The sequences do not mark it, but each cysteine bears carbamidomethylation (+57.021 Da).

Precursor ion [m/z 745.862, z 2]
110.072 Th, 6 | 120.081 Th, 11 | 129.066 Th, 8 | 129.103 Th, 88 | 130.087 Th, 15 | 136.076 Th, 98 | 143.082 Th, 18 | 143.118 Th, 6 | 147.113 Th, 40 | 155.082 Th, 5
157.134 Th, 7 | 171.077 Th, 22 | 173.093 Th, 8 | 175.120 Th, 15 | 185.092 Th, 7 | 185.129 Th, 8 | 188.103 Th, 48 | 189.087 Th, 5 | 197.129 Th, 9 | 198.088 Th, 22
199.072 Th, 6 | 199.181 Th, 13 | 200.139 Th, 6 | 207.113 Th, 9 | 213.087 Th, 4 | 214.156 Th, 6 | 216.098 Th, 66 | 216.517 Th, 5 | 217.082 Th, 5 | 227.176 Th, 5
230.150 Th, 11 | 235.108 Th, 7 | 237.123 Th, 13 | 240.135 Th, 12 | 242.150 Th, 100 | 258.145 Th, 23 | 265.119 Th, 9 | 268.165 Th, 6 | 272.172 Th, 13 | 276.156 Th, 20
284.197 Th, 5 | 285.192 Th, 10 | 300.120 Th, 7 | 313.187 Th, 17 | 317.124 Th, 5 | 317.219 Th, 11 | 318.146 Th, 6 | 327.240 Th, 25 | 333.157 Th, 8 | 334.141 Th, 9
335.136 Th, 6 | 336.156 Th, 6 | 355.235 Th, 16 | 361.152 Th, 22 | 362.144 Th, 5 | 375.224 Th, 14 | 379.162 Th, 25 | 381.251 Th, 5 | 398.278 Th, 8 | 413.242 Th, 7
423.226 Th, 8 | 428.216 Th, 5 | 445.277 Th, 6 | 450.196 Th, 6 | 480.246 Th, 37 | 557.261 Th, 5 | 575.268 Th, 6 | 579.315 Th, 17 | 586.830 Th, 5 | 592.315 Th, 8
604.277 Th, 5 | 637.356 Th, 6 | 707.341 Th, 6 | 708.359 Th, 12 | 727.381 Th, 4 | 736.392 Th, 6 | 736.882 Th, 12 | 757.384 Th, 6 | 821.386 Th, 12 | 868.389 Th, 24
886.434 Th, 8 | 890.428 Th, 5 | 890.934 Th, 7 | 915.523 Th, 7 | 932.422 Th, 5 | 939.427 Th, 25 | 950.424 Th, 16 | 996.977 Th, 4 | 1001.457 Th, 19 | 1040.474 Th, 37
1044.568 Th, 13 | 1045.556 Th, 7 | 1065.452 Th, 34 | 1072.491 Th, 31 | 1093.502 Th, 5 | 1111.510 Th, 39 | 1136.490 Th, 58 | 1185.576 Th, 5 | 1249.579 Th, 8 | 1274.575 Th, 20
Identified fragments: b3 at 242.15, y1-H2O at 129.10, y10 at 1136.49, y1 at 147.11, y9 at 1065.45, y10-CH4SO at 1072.49, a4 at 327.24, y9-CH4SO at 1001.46, b4 at 355.24, y8 at 950.42, y1-NH3 at 130.09, y7 at 821.39, y3 at 317.22, y11 at 1249.58, y5 at 592.32, b2 at 129.07, y8-CH4SO at 886.43, int(LIAD) at 413.24, y4 at 445.28, y6 at 707.34, a3 at 214.16, y7-CH4SO at 757.38, y11-CH4SO at 1185.58, int(GLI) at 284.20, y8-H2O at 932.42
Peptide call: AGLIADENDM[Oxidation]QGLK [99%]
Calculated monoisotopic mass: 1489.7083 Da
Explained intensity: 35%
Bonds covered: 11 of 13
Protein match: Heat shock protein 70-putative (Hsp, D7FNB5)
Position in protein: 186-199
Organism: Ectocarpus siliculosus

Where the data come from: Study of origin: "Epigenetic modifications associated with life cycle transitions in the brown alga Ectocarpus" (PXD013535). The sample under study is from Ectocarpus siliculosus. Conditions of this sample: strain: Ec32; material: histones from isolated nuclei; extract: acid-extracted histones, SDS-PAGE gel band, protease digest. The protein sample was treated with trypsin for digestion. Fragmentation by HCD; spectra measured on Q Exactive HF-X.